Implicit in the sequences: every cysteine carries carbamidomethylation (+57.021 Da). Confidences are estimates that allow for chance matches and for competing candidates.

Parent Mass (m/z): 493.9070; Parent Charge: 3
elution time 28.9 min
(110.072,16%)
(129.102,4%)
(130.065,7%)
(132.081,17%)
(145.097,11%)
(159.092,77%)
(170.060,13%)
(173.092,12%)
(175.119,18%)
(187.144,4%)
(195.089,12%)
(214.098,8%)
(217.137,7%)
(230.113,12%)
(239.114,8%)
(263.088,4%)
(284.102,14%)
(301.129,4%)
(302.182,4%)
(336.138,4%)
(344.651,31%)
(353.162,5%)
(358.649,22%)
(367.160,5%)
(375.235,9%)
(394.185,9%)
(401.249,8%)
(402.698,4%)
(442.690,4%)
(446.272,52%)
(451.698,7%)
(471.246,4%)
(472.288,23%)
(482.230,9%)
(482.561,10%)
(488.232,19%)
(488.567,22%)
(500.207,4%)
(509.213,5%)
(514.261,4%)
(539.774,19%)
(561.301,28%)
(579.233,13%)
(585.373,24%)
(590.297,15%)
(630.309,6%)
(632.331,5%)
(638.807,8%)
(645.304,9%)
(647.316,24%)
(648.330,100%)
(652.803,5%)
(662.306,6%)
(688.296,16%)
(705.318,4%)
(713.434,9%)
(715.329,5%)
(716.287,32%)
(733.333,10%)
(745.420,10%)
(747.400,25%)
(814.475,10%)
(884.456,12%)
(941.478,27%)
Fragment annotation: none made
Call: unassigned
Observed mass: 1478.699 Da

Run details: Material from Homo sapiens was analysed. The proteins had been digested by trypsin. Fragmentation mode: HCD.